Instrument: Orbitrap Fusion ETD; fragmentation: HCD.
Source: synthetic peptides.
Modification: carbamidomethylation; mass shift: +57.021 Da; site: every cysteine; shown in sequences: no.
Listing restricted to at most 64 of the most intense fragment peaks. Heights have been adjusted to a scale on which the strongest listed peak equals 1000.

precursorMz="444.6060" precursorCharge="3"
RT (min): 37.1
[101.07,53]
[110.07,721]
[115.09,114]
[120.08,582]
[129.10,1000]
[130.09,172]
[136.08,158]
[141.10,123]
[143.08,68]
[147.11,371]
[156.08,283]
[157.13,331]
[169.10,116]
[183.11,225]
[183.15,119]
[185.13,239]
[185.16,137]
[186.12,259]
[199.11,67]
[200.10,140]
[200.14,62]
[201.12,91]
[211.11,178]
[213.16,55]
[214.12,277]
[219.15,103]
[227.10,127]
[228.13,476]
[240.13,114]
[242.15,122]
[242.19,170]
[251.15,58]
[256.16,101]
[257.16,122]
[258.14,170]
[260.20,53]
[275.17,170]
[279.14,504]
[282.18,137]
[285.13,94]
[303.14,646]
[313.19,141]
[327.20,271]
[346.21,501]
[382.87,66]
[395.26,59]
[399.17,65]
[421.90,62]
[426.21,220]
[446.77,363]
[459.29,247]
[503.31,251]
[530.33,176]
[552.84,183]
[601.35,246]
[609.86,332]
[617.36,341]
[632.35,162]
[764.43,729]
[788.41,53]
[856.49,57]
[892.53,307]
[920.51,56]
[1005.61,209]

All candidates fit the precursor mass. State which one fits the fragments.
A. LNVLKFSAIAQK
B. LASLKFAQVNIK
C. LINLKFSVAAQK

The answer is A.

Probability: 99%
Fragment matches:
129.10	y(1)-H2O
764.43	y(7)
120.08	imm F
346.21	y(3)
228.13	b(2)
147.11	y(1)
446.77	y(8) 2+
617.36	y(6)
609.86	y(11) 2+
157.13	AI-CO internal
892.53	y(8)
214.12	NV internal
327.20	b(3)
186.12	NV-CO internal
503.31	y(9) 2+
459.29	y(4)
601.35	y(11)-NH3 2+
185.13	AI internal
1005.61	y(9)
552.84	y(10) 2+
211.11	b(2)-NH3
530.33	y(5)
130.09	y(1)-NH3
242.19	LK internal
258.14	y(2)-NH3
275.17	y(2)
313.19	IAQ internal
200.10	AQ internal
185.16	VL-CO internal
257.16	y(2)-H2O
256.16	AIA internal
200.14	a(2)
856.49	b(8)-NH3
213.16	VL internal
101.07	imm Q